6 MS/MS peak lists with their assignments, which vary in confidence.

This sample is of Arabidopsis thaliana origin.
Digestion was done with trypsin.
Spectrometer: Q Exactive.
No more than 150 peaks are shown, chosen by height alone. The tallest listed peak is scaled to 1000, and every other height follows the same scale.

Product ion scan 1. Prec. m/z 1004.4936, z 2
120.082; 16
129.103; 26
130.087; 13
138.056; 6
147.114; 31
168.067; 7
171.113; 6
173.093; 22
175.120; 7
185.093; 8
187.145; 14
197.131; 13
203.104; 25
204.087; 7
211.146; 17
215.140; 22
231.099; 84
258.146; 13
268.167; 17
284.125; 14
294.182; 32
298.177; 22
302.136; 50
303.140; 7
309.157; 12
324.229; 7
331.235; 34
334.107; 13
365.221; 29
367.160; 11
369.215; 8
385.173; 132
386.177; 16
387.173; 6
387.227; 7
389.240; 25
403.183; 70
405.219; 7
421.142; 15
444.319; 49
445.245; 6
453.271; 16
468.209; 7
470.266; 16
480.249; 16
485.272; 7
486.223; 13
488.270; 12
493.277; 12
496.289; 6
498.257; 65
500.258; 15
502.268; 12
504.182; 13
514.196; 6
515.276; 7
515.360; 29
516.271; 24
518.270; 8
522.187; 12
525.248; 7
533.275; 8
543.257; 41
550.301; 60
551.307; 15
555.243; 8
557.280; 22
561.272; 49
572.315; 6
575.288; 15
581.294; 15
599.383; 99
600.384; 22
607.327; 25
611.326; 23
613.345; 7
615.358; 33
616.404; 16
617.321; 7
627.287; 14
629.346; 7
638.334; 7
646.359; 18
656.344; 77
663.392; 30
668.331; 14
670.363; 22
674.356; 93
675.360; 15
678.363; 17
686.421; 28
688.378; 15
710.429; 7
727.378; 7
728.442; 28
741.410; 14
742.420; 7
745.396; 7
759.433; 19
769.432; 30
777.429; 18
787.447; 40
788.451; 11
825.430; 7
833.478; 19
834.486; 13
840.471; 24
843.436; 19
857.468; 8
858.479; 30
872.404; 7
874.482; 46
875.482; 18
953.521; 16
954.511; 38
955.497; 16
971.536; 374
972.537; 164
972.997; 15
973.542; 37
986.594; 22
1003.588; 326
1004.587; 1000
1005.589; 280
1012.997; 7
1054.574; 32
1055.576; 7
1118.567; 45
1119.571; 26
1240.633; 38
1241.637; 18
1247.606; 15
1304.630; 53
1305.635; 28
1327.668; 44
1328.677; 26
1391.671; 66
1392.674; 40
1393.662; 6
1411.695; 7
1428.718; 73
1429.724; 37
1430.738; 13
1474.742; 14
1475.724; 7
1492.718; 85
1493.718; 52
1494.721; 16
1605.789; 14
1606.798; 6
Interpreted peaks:
ion	m/z
y1 +K	147.114
y2 +F	294.182
y3 +A	365.221
y4 +Q	493.277
y5 +G	550.301
y6 +L	663.392
y7 +N	777.429
y8 +P	874.482
y9 +P	971.536
y10 +M[+15.9949]	1118.567
y11 +E	1247.606
y12 +G	1304.630
y13 +S	1391.671
y14 +T	1492.718
y15 +I	1605.789
b2 +TE	231.099
b3 +A	302.136
b4 +T	403.183
b5 +I	516.271
b6 +T	617.321
y1-H2O	129.103
y1-NH3	130.087
y5-NH3	533.275
y6-NH3	646.359
y8-NH3	857.468
y9-NH3	954.511
y10-CH4SO	1054.574
y12-CH4SO	1240.633
y13-CH4SO	1327.668
y14-CH4SO	1428.718
b3-H2O	284.125
b4-H2O	385.173
b5-H2O	498.257
b9-H2O	872.404
a2	203.104
a5	488.270
internal LG	171.113
internal AT	173.093
internal TI-CO	187.145
internal TI-H2O	197.131
internal TI	215.140
internal PPN	309.157
internal GEM[+15.9949]	334.107
internal ATIT	387.227
internal SGEM[+15.9949]	421.142
internal PPNLGQ	607.327
F immonium	120.082
b3 M+1	303.140
b4-H2O M+1	386.177
y5 M+1	551.307
y8 M+1	875.482
y9 M+1	972.537
y9 M+2	973.542
y10-CH4SO M+1	1055.576
y10 M+1	1119.571
y12-CH4SO M+1	1241.637
y12 M+1	1305.635
y13-CH4SO M+1	1328.677
y13 M+1	1392.674
y14-CH4SO M+1	1429.724
y14-CH4SO M+2	1430.738
y14 M+1	1493.718
y14 M+2	1494.721
y15 M+1	1606.798
Candidate: TEATITSGEM[+15.9949]PPNLGQAFK, probability 99%
PTMs: oxidation on M10; Observed mass: 2006.973 Da; Residues the ladder does not order: T1-E2

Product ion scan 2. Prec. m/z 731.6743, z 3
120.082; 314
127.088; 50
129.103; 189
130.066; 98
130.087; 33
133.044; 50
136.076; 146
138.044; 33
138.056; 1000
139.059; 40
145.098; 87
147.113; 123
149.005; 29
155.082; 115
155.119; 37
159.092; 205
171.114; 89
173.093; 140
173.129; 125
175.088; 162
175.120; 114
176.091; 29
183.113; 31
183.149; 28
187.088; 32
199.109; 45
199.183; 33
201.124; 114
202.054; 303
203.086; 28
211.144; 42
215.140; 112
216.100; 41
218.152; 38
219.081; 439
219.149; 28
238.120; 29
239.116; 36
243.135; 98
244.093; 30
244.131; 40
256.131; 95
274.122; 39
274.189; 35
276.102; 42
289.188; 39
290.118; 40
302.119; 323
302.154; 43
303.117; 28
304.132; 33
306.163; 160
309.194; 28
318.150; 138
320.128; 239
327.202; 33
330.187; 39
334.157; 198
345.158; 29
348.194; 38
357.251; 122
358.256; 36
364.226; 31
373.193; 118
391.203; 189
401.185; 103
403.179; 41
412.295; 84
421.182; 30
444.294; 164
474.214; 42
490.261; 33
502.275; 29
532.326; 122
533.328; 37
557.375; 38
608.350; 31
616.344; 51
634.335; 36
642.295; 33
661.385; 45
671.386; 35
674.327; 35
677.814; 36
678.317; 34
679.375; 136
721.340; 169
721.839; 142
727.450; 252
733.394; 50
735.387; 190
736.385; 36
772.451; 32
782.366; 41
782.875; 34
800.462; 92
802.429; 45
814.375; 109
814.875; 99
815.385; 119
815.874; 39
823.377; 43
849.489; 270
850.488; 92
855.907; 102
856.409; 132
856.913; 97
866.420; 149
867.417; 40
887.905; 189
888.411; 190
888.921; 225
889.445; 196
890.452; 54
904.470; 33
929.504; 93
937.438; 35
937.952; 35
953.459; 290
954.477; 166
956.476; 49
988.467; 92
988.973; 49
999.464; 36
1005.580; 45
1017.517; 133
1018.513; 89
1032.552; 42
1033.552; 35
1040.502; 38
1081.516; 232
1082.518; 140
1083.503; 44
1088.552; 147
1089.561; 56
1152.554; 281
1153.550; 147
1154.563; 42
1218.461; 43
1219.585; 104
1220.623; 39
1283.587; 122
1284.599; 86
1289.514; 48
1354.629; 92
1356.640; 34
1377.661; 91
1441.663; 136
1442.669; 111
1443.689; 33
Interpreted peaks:
ion	m/z
y1 +K	147.113
y3 +PM[+15.9949]	391.203
y5 +SR	634.335
y6 +T	735.387
y7 +M	866.420
y8 +S	953.459
y9 +Q	1081.516
y10 +A	1152.554
y11 +M	1283.587
y11 2+	642.295
y12 +A	1354.629
y12 2+	677.814
y13 +S	1441.663
y13 2+	721.340
y14 2+ +W	814.375
y15 2+ +F	887.905
y16 2+ +V	937.438
b2 +AM[+15.9949]	219.081
b3 +T	320.128
y1-H2O	129.103
y1-NH3	130.087
y3-CH4SO	327.202
y3-H2O	373.193
y6-CH4SO	671.386
y7-CH4SO	802.429
y9-CH4SO	1017.517
y10-CH4SO	1088.552
y13-CH4SO	1377.661
y15-CH4SO 2+	855.907
b2-CH4SO	155.082
b3-CH4SO	256.131
b3-H2O	302.119
b4-H2O	401.185
internal AMA	274.122
internal SAM	290.118
internal WSA	345.158
internal TVF	348.194
F immonium	120.082
W immonium	159.092
y12 2+ M+1	678.317
y13 2+ M+1	721.839
y6 M+1	736.385
y14 2+ M+1	814.875
y15-CH4SO 2+ M+1	856.409
y15-CH4SO 2+ M+2	856.913
y7 M+1	867.417
y15 2+ M+1	888.411
y9-CH4SO M+1	1018.513
y9 M+1	1082.518
y10-CH4SO M+1	1089.561
y10 M+1	1153.550
y10 M+2	1154.563
y11 M+1	1284.599
y13 M+1	1442.669
Candidate: AM[+15.9949]TVFWSAMAQSMTSRPM[+15.9949]K, probability 99%
PTMs: oxidation on M2 and oxidation on M18; Observed mass: 2192.001 Da; Residues the ladder does not order: A1-M2, S15-R16, P17-M18

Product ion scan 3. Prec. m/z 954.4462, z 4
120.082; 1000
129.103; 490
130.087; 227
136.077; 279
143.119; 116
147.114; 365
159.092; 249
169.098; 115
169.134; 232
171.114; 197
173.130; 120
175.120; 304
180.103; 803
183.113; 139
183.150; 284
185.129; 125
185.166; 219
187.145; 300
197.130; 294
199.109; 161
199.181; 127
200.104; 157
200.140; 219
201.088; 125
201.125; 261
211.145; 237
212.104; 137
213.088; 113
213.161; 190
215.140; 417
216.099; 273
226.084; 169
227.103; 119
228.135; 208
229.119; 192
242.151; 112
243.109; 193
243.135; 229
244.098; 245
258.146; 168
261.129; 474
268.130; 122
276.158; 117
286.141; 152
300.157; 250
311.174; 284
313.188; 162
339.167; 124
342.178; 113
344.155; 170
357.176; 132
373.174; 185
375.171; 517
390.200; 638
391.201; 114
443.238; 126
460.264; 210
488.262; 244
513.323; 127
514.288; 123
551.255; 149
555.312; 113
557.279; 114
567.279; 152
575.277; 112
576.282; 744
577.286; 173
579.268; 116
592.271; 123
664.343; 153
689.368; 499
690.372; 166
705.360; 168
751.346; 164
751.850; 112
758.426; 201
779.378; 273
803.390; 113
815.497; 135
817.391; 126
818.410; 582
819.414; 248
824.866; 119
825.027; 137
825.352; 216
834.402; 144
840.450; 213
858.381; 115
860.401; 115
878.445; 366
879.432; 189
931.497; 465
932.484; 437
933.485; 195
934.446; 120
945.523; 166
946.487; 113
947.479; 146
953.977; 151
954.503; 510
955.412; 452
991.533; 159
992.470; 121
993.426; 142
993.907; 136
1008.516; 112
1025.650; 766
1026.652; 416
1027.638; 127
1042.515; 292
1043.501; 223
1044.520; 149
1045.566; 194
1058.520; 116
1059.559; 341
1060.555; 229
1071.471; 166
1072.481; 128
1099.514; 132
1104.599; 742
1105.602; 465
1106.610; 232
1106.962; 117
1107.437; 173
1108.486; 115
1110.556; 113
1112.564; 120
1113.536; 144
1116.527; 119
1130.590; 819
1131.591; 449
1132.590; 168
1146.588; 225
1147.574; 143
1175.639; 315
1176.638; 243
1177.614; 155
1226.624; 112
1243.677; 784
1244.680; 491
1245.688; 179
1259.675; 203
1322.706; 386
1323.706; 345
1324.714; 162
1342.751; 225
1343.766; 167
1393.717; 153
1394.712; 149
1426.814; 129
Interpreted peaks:
ion	m/z
y1 +K	147.114
y2 +E	276.158
y3 +N	390.200
y4 +W	576.282
y5 +L	689.368
y6 +E	818.410
y7 +L	931.497
y8 +Q	1059.559
y9 +A	1130.590
y10 +I	1243.677
y11 +V	1342.751
b2 +LM[+15.9949]	261.129
b3 +N	375.171
b4 +L	488.262
b10	1071.471
b14 2+	751.346
b15 2+ +M[+15.9949]	824.866
y1-H2O	129.103
y1-NH3	130.087
y2-H2O	258.146
y3-NH3	373.174
y8-NH3	1042.515
y9-NH3 2+	557.279
b2-CH4SO	197.130
b3-CH4SO	311.174
b20-H2O 2+	1106.962
a4	460.264
internal IAQ	313.188
internal NQV	342.178
F immonium	120.082
W immonium	159.092
y3 M+1	391.201
y4 M+1	577.286
y5 M+1	690.372
b14 2+ M+1	751.850
y6 M+1	819.414
y8 M+1	1060.555
b10 M+1	1072.481
y9 M+1	1131.591
y9 M+2	1132.590
y10 M+1	1244.680
y10 M+2	1245.688
y11 M+1	1343.766
Candidate: LM[+15.9949]NLGC[+57.0215]ATGHPSFVM[+15.9949]SC[+57.0215]SFTNQVIAQLELWNEK, probability 90%
PTMs: oxidation on M2, carbamidomethylation on C6, oxidation on M15 and carbamidomethylation on C17; Observed mass: 3813.756 Da; Residues the ladder does not order: L1-M2, G5-H10, P11-V14, S16-Q22

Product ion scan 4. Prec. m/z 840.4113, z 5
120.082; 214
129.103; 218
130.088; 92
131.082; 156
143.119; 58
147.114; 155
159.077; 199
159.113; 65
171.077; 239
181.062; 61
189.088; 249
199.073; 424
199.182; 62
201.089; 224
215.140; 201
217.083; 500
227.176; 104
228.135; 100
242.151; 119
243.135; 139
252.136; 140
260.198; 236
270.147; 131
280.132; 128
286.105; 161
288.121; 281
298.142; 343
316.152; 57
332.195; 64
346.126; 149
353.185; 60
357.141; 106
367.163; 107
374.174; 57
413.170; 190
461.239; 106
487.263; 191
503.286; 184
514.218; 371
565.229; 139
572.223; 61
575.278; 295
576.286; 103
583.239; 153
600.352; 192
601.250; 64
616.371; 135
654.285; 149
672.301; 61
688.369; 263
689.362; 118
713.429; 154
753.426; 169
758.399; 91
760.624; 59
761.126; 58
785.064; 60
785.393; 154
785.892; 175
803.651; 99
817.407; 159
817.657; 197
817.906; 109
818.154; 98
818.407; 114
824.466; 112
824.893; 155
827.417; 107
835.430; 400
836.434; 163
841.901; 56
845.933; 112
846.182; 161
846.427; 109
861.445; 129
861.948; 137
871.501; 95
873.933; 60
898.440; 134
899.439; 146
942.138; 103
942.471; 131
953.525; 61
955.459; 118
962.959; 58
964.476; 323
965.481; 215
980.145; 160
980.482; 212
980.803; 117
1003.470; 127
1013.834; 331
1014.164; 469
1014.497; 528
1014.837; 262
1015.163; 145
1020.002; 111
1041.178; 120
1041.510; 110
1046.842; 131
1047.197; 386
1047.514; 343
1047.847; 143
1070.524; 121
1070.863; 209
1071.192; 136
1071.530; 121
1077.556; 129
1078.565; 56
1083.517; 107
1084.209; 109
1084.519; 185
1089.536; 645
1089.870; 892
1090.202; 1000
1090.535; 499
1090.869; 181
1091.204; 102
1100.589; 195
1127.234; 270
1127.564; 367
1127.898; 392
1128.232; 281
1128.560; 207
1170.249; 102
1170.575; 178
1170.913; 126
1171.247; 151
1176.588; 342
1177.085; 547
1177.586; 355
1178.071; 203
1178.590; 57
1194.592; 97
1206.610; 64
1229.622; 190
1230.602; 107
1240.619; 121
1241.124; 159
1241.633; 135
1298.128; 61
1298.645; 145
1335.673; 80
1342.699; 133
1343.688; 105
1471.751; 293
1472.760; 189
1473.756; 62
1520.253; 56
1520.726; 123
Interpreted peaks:
ion	m/z
y1 +K	147.114
y2 +L	260.198
y4 +NE	503.286
y5 +I	616.371
y6 +H	753.426
y7 +A	824.466
y8 +E	953.525
y9 +F	1100.589
y10 +E	1229.622
y11 +L	1342.699
y12 +E	1471.751
y14 2+ +HI	861.445
y20 2+	1176.588
y21 2+ +K	1240.619
y21 3+	827.417
y22 2+ +D	1298.128
y25 3+ +DEV	980.145
y26 2+ +T	1520.253
y26 3+	1013.834
y27 3+ +V	1046.842
y28 3+ +A	1070.524
y29 3+ +G	1089.536
y30 3+ +L	1127.234
y31 3+ +E	1170.249
b2 +ES	217.083
b3 +V	316.152
y1-H2O	129.103
y1-NH3	130.088
y4-H2O 2+	243.135
b2-H2O	199.073
b3-H2O	298.142
b4-H2O	413.170
b5-H2O	514.218
b6-H2O	601.250
a2	189.088
internal SA-CO	131.082
internal SA	159.077
internal AE	201.089
internal IN	228.135
internal LGA	242.151
internal SAE	288.121
internal TDE	346.126
F immonium	120.082
y14 2+ M+1	861.948
y25 3+ M+1	980.482
y26 3+ M+1	1014.164
y26 3+ M+2	1014.497
y26 3+ M+3	1014.837
y28 3+ M+1	1070.863
y28 3+ M+2	1071.192
y28 3+ M+3	1071.530
y29 3+ M+1	1089.870
y29 3+ M+2	1090.202
y29 3+ M+3	1090.535
y30 3+ M+1	1127.564
y30 3+ M+2	1127.898
y30 3+ M+3	1128.232
y31 3+ M+1	1170.575
y31 3+ M+2	1170.913
y31 3+ M+3	1171.247
y20 2+ M+1	1177.085
y20 2+ M+2	1177.586
y21 2+ M+1	1241.124
y21 2+ M+2	1241.633
y12 M+1	1472.760
y12 M+2	1473.756
Candidate: ESVDTSAELGAVTDEVDKPSSMLDHIELEFEAHINELK, probability 99%
PTMs: none; Observed mass: 4197.020 Da; Residues the ladder does not order: E1-S2, D4-A7, D14-V16, P19-D24, H25-I26, N35-E36

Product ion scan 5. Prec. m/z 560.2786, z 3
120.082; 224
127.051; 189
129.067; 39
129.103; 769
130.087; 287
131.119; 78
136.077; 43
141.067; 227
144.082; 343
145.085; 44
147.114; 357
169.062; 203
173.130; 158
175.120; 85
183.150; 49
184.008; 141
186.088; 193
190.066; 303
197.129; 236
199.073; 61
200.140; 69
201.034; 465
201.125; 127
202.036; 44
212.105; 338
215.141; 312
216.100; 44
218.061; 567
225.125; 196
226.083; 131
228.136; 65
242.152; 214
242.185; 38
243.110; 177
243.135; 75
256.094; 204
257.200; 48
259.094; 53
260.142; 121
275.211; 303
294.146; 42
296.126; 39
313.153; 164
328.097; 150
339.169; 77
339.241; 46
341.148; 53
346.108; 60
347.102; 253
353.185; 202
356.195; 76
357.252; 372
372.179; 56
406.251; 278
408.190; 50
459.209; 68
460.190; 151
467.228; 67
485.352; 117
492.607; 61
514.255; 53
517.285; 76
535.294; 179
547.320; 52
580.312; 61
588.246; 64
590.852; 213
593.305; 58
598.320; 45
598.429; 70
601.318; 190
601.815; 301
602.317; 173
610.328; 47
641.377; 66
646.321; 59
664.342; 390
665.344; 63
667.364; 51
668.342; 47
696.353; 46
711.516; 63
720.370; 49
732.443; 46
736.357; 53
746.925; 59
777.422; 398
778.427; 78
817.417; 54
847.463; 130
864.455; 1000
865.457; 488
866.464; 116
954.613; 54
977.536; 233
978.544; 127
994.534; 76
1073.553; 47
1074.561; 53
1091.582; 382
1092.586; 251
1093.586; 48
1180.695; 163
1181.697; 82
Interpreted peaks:
ion	m/z
y1 +K	147.114
y2 +K	275.211
y3 +M	406.251
y4 +E	535.294
y5 +E	664.342
y6 +L	777.422
y7 +S	864.455
y8 +L	977.536
y9 +N	1091.582
y10 2+ +Q	610.328
b2 +GC[+57.0215]	218.061
b3 +E	347.102
b4 +L	460.190
b5 +Q	588.246
y1-H2O	129.103
y1-NH3	130.087
y2-H2O	257.200
y4-H2O	517.285
y5-H2O	646.321
y9-NH3	1074.561
y10-H2O 2+	601.318
y10-NH3 2+	601.815
a2	190.066
internal LQN	356.195
internal LEE	372.179
internal SLEE	459.209
y10-NH3 2+ M+1	602.317
y5 M+1	665.344
y6 M+1	778.427
y7 M+1	865.457
y7 M+2	866.464
y8 M+1	978.544
y9 M+1	1092.586
y9 M+2	1093.586
Candidate: GC[+57.0215]ELQNLSLEEMKK, probability 99%
PTMs: carbamidomethylation on C2; Observed mass: 1677.814 Da; Residues the ladder does not order: G1-C2

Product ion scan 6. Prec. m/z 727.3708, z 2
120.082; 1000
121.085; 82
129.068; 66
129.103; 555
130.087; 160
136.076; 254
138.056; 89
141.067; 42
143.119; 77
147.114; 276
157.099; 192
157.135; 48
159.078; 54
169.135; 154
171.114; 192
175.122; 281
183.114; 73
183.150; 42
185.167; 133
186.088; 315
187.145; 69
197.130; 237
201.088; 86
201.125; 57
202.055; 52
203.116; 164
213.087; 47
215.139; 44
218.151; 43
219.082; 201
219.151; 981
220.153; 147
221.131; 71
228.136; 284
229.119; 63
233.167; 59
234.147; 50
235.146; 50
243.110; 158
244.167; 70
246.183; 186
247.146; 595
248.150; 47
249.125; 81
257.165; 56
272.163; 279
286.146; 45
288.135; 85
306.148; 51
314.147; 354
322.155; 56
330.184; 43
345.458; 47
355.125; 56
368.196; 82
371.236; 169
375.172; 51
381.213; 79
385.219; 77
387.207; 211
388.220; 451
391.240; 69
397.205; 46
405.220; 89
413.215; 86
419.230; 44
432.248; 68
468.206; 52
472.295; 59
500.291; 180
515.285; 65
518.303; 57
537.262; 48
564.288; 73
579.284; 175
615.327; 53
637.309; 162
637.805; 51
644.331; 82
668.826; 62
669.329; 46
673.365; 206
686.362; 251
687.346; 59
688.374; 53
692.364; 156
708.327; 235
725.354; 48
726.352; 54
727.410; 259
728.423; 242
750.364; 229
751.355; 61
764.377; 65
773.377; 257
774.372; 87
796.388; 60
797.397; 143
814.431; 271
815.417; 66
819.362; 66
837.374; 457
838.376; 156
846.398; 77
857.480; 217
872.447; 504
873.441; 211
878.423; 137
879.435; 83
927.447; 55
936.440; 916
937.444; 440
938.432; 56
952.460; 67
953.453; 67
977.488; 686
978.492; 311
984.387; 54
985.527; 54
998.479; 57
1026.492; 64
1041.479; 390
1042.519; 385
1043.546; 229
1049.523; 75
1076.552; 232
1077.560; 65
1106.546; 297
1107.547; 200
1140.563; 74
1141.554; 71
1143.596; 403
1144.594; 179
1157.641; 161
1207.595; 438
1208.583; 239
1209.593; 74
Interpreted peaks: no ion series assigned
Candidate: not identified
Observed mass: 1452.727 Da